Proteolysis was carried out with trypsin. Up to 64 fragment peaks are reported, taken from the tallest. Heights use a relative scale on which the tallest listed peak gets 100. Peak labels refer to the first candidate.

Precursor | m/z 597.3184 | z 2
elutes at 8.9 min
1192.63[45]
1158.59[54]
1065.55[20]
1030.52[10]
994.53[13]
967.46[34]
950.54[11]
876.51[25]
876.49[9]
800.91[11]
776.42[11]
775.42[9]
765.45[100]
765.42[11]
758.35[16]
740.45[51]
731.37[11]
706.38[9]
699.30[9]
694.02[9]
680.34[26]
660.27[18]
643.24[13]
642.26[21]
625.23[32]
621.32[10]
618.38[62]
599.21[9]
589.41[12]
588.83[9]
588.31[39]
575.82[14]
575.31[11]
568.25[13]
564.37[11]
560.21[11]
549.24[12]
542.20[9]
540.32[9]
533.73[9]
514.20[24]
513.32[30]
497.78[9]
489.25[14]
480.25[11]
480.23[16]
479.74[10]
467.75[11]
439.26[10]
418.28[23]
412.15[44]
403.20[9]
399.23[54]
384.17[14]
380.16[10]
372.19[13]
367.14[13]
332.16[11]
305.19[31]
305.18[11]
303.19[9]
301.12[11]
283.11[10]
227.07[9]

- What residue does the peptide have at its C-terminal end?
  Lysine, symbol K.

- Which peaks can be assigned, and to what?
  b(3) 301.12 | y(3) 305.18 | b(4)-NH3 412.15 | parent-H2O 2+ 588.31 | y(6) 618.38 | b(6)-NH3 660.27 | b(7)-H2O 758.35 | y(7) 765.45 | y(8)-NH3 876.49 | y(9) 950.54 | y(10) 1065.55

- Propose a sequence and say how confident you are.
  QDGQFTVLSAK
Confidence: secure, 99%
Alternative assignments: none

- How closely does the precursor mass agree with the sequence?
  Against the calculated m/z of 597.3117, the error is +11.3 ppm.

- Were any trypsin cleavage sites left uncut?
  Missed cleavages: none.

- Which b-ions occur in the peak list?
  b3.